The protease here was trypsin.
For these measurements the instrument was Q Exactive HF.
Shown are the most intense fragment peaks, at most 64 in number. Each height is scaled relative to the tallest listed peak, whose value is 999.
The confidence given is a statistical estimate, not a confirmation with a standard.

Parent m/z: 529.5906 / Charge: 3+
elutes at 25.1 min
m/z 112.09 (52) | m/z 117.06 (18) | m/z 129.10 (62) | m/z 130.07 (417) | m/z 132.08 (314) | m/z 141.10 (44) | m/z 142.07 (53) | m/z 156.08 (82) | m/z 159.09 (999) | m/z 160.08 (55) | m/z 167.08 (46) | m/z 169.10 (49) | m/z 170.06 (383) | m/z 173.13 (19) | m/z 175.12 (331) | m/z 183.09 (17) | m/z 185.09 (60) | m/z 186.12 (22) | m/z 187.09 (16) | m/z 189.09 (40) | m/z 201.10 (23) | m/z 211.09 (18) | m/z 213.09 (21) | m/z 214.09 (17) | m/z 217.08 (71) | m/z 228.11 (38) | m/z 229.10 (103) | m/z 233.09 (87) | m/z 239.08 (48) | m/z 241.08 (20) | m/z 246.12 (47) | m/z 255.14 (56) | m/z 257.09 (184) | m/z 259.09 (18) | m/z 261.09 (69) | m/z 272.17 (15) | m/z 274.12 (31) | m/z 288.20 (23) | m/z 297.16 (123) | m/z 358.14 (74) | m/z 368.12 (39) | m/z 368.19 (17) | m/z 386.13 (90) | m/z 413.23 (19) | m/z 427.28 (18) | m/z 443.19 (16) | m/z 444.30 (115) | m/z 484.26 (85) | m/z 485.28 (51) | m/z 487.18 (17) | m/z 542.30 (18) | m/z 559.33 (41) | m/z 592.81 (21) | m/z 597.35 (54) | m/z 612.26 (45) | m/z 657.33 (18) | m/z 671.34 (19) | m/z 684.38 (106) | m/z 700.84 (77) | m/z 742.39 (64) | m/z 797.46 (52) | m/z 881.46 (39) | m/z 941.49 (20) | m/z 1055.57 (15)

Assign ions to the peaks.
175.12 -> y1 +R, 444.30 -> y3 +IR, 559.33 -> y4 +D, 1055.57 -> y9, 592.81 -> y10^2+ +E, 657.33 -> y11^2+ +E, 700.84 -> y12^2+ +S, 274.12 -> b2 +WS, 427.28 -> y3-NH3, 542.30 -> y4-NH3, 671.34 -> y5-NH3, 742.39 -> y6-NH3, 941.49 -> y8-NH3, 246.12 -> a2, 297.16 -> internal-PAQ, 368.19 -> internal-PAQA, 612.26 -> internal-PAQAED, 112.09 -> R-NH3 immonium, 159.09 -> W immonium

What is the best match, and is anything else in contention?
WSEEPAQAEDIRR (99%)

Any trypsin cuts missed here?
Uncut after R12; total 1.

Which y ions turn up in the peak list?
y1, y3, y4, y9, y10, y11 and y12.

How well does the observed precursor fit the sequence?
The calculated m/z is 529.5901, so the error is +0.9 ppm.